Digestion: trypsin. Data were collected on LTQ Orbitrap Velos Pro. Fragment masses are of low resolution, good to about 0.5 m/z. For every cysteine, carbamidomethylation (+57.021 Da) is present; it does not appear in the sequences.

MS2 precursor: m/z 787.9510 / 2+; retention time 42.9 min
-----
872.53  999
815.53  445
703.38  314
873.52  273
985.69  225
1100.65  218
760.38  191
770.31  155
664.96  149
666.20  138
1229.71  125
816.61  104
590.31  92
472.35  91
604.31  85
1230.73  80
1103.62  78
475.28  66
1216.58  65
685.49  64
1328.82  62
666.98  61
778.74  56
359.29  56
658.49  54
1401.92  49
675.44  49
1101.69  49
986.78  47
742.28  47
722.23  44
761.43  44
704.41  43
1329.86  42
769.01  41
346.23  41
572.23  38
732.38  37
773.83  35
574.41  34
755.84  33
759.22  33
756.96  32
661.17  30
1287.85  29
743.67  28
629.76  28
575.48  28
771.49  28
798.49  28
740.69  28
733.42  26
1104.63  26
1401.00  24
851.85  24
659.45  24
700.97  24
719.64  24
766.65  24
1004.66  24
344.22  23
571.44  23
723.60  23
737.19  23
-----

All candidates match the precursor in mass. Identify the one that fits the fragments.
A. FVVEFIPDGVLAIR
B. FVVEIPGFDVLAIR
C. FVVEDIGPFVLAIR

C fits best. Match counts for b and y ions: 15 for A, 16 for B and 20 for C.

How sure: 99%
Marked peaks: 359.29 [y3], 472.35 [y4], 571.44 [y5], 815.53 [y7], 872.53 [y8], 985.69 [y9], 1100.65 [y10], 1229.71 [y11], 1328.82 [y12], 664.96 [y12²⁺], 346.23 [b3], 475.28 [b4], 590.31 [b5], 703.38 [b6], 760.38 [b7], 1004.66 [b9], 1103.62 [b10], 1216.58 [b11], 1287.85 [b12], 798.49 [y7-NH3], 572.23 [b5-H2O], 685.49 [b6-H2O], 675.44 [a6], 732.38 [a7], 704.41 [b6 iso1], 761.43 [b7 iso1], 816.61 [y7 iso1], 873.52 [y8 iso1], 986.78 [y9 iso1], 1101.69 [y10 iso1], 1104.63 [b10 iso1], 1230.73 [y11 iso1], 1329.86 [y12 iso1]